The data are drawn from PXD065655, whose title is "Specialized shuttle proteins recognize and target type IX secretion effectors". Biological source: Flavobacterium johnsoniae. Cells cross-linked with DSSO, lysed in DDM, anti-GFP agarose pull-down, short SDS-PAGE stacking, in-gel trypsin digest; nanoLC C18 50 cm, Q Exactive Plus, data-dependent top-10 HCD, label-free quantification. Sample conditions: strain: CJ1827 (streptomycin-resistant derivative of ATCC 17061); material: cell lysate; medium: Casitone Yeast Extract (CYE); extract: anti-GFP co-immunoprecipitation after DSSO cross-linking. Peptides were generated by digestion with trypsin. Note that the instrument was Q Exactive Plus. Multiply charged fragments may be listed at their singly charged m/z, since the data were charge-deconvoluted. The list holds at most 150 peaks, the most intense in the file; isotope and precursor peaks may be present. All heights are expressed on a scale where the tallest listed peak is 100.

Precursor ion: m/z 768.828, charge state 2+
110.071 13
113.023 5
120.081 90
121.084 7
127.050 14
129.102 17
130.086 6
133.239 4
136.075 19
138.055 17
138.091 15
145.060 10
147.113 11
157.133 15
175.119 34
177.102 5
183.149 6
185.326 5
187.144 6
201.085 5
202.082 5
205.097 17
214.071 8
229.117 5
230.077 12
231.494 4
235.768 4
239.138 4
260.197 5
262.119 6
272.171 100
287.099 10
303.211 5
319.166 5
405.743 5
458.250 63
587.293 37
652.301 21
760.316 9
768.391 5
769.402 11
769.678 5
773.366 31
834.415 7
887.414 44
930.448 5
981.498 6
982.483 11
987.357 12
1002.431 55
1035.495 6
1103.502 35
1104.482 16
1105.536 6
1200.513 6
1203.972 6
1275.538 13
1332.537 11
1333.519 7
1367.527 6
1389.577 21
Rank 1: FGGD(+57.02)TDNWEWPR
Posterior probability: 65%
Other possibilities: (+57.02)-FGGDTDNWEWPR [5%]
The doubt is over which residue is modified.
Measured neutral mass: 1535.641 Da
Ions assigned, assuming the first:
m/z 120.081: Imm-F
m/z 121.084: Imm-F isotope
m/z 175.119: y1
m/z 177.102: a2
m/z 202.082: internal GD(+57.02)-CO
m/z 205.097: b2
m/z 230.077: internal GD(+57.02)
m/z 262.119: b3
m/z 272.171: y2
m/z 287.099: internal GGD(+57.02)
m/z 458.250: y3
m/z 587.293: y4
m/z 760.316: precursor-NH3^2+
m/z 773.366: y5
m/z 887.414: y6
m/z 1275.538: y9
m/z 1389.577: y11